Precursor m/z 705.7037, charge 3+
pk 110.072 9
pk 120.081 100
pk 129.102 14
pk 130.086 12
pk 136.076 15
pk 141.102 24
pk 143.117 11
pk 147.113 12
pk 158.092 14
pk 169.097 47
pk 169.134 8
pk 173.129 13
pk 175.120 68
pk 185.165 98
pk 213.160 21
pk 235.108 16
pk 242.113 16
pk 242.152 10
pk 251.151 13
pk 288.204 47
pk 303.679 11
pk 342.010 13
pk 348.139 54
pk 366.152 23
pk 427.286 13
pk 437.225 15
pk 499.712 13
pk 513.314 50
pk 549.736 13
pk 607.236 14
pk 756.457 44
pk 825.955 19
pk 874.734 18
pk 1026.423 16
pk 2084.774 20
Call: FSMVPALQQELDSRPQLR
Confidence in the match: high
Close rivals: n/a
Mods: none
Precursor mass error: -2.4 ppm
From protein: Isochorismatase domain-containing protein 2 (ISOC2, Q96AB3)
Location: 85-102
Species: Homo sapiens
Order not fixed by the main ion series: F1-S2, P5-D12, S13-R14, P15-Q16
Annotation:
120.081 immonium F
175.120 y1
348.139 b3-H2O
513.314 y4
288.204 y2
169.097 int(PA)
756.457 y6
141.102 int(PA-CO)
366.152 b3
825.955 y14++
235.108 b2
158.092 y1-NH3
242.152 int(LQ)

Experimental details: Origin (species): Homo sapiens. Fragmentation by HCD.